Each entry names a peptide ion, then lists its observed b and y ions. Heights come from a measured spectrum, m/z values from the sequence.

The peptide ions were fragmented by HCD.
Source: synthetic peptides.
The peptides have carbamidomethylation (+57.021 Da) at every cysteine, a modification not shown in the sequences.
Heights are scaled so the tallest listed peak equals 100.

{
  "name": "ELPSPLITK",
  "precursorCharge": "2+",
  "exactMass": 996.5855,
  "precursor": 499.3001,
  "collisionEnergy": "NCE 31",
  "mass_to_charge": [147.113, 243.134, 248.160, 286.194, 361.245, 378.237, 474.329, 571.381, 658.413, 755.466],
  "RelativeIntensity": [5, 12, 10, 8, 8, 100, 3, 73, 28, 72],
  "annotation": ["y1", "b2", "y2", "y5 2+", "y3", "y7 2+", "y4", "y5", "y6", "y7"]
}

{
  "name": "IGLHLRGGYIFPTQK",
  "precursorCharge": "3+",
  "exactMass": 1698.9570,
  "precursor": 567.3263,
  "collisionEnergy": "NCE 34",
  "mass_to_charge": [147.113, 171.113, 237.140, 275.171, 284.197, 310.674, 345.724, 376.219, 402.746, 421.256, 473.272, 484.277, 534.340, 540.819, 583.819, 614.353, 620.340, 640.362, 662.880, 690.441, 708.891, 713.404, 733.424, 765.433, 777.433, 793.944, 804.484, 967.547, 1010.531, 1080.631, 1227.700],
  "RelativeIntensity": [33, 28, 6, 17, 2, 4, 4, 13, 8, 8, 100, 61, 2, 49, 9, 38, 33, 36, 2, 2, 45, 4, 5, 13, 2, 67, 4, 50, 5, 31, 28],
  "annotation": ["y1", "b2", "y4 2+", "y2", "b3", "y5 2+", "b6 2+", "y3", "b8 2+", "b4", "y4", "b9 2+", "b5", "b10 2+", "y10 2+", "b11 2+", "y5", "y11 2+", "b12 2+", "b6", "y12 2+", "b13 2+", "y6", "y13 2+", "b14 2+", "y14 2+", "b8", "b9", "y9", "b10", "b11"]
}

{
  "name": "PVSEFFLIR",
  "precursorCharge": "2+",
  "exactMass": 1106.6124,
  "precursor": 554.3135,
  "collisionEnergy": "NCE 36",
  "mass_to_charge": [175.119, 197.128, 284.160, 288.203, 401.287, 413.203, 548.355, 695.424, 824.466, 911.499, 1010.567],
  "RelativeIntensity": [16, 20, 9, 2, 4, 3, 9, 31, 14, 100, 37],
  "annotation": ["y1", "b2", "b3", "y2", "y3", "b4", "y4", "y5", "y6", "y7", "y8"]
}

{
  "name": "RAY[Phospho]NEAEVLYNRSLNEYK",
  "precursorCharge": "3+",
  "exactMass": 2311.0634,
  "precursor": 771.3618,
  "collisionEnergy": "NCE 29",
  "mass_to_charge": [147.113, 310.176, 357.634, 393.153, 457.674, 507.208, 553.262, 563.750, 650.338, 666.346, 699.872, 714.261, 753.378, 780.354, 785.298, 880.412, 914.340, 937.433, 1001.955, 1013.409, 1023.522, 1083.486, 1126.493, 1186.585, 1299.669],
  "RelativeIntensity": [21, 43, 2, 3, 8, 8, 7, 2, 9, 2, 10, 10, 7, 3, 10, 6, 25, 21, 100, 17, 3, 32, 7, 12, 2],
  "annotation": ["y1", "y2", "b5 2+", "b6 2+", "b7 2+", "b8 2+", "y4", "b9 2+", "y10 2+", "y5", "y11 2+", "b5", "y6", "b12 2+", "b6", "b14 2+", "b7", "b15 2+", "b16 2+", "b8", "y8", "b17 2+", "b9", "y9", "y10"]
}

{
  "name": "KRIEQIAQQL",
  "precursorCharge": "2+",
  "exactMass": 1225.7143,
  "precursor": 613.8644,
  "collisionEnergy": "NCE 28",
  "mass_to_charge": [132.102, 260.160, 285.203, 328.198, 384.740, 388.219, 398.287, 420.259, 459.256, 484.288, 527.330, 548.317, 572.340, 655.389, 700.399, 768.473, 839.510, 967.568, 1095.627, 1098.627],
  "RelativeIntensity": [5, 36, 4, 1, 6, 9, 2, 9, 7, 41, 13, 75, 3, 20, 3, 55, 76, 100, 5, 3],
  "annotation": ["y1", "y2", "b2", "b5 2+", "b6 2+", "y3", "b3", "b7 2+", "y4", "b8 2+", "b4", "b9 2+", "y5", "b5", "y6", "b6", "b7", "b8", "b9", "y9"]
}